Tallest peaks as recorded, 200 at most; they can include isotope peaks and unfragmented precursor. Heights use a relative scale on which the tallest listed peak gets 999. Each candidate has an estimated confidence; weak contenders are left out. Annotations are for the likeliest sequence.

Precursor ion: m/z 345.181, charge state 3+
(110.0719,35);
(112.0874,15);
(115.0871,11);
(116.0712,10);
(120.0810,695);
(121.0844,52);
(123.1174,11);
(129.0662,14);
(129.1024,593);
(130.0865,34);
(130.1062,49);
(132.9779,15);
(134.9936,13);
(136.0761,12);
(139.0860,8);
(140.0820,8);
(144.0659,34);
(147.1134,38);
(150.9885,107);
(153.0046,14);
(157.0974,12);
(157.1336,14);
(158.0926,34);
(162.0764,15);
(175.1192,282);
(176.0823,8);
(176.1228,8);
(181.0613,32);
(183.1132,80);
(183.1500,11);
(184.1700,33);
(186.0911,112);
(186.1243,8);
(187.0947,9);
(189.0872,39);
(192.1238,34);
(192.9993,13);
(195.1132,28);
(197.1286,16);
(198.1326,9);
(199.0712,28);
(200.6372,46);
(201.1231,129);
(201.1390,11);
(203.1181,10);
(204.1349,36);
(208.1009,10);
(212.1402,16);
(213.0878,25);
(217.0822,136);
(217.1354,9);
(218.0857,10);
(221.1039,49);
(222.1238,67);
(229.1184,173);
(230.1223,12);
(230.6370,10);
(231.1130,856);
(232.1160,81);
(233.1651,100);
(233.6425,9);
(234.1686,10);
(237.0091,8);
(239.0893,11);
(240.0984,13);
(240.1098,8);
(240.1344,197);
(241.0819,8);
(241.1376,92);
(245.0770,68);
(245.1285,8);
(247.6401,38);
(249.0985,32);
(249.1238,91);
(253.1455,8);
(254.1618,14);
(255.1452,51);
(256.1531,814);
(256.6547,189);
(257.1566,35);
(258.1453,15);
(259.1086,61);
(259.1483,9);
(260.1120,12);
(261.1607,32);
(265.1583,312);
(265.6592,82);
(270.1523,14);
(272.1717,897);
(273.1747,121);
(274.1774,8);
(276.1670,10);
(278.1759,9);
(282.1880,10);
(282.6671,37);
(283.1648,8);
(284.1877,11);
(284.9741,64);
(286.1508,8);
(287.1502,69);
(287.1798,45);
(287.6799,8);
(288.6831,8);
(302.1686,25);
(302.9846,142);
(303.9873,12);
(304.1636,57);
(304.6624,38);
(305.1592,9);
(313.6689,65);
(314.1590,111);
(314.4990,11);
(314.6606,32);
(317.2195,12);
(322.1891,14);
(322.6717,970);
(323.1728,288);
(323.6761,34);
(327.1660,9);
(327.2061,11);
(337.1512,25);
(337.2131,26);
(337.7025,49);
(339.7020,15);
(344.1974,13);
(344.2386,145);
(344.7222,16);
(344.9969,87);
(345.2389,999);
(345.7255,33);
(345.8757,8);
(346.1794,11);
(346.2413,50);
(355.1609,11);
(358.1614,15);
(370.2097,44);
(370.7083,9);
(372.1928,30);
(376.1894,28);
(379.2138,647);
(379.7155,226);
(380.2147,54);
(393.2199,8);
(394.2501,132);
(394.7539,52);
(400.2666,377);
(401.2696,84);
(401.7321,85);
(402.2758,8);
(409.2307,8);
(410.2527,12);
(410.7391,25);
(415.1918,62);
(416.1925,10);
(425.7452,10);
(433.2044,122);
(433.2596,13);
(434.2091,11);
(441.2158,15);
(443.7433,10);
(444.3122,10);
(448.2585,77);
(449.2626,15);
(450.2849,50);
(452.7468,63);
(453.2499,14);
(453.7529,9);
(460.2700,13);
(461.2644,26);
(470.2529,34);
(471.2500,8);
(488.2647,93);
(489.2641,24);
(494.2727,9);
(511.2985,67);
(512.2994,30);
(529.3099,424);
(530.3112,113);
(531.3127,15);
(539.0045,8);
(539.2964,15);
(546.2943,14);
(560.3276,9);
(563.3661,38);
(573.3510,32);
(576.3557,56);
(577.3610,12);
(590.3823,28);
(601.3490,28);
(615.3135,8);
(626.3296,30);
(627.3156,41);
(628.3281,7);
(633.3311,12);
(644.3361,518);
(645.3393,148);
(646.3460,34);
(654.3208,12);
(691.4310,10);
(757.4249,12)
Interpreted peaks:
175.1192  y1
272.1717  y2
400.2666  y3
200.6372  y3^2
529.3099  y4
265.1583  y4^2
644.3361  y5
322.6717  y5^2
757.4249  y6
379.2138  y6^2
253.1455  y6^3
452.7468  y7^2
302.1686  y7^3
158.0926  y1-NH3
254.1618  y2-H2O
255.1452  y2-NH3
192.1238  y3-NH3^2
511.2985  y4-H2O
256.1531  y4-H2O^2
626.3296  y5-H2O
627.3156  y5-NH3
313.6689  y5-H2O^2
314.1590  y5-NH3^2
370.2097  y6-H2O^2
443.7433  y7-H2O^2
259.1086  b2-H2O
372.1928  b3-H2O
249.1238  a2
201.1231  internal LN[+0.9840]-CO
217.0822  internal N[+0.9840]E-CO
229.1184  internal LN[+0.9840]
233.1651  internal FL-CO
240.1344  internal EK-H2O
245.0770  internal N[+0.9840]E
258.1453  internal EK
261.1607  internal FL
358.1614  internal LN[+0.9840]E
376.1894  internal FLN[+0.9840]
112.0874  imm R-NH3
120.0810  imm F
121.0844  imm F isotope
176.1228  y1 isotope
201.1390  y3^2 isotope
218.0857  internal N[+0.9840]E-CO isotope
230.1223  internal LN[+0.9840] isotope
234.1686  internal FL-CO isotope
256.6547  y4-H2O^2 isotope
257.1566  y4-H2O^2 2nd isotope
260.1120  b2-H2O isotope
265.6592  y4^2 isotope
273.1747  y2 isotope
274.1774  y2 2nd isotope
314.6606  y5-NH3^2 isotope
323.1728  y5^2 isotope
323.6761  y5^2 2nd isotope
370.7083  y6-H2O^2 isotope
379.7155  y6^2 isotope
380.2147  y6^2 2nd isotope
401.2696  y3 isotope
402.2758  y3 2nd isotope
453.2499  y7^2 isotope
453.7529  y7^2 2nd isotope
512.2994  y4-H2O isotope
530.3112  y4 isotope
531.3127  y4 2nd isotope
645.3393  y5 isotope
646.3460  y5 2nd isotope
Suggested sequence: EFLN[+0.9840]EKPR (99%)
PTMs: deamidation on N4
Bond coverage: 7 of 7
Protein's organism: Homo sapiens
Residues the ladder does not order: none

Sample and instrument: The origin of the sample is Homo sapiens. The protease here was trypsin. Peptides were fragmented with HCD.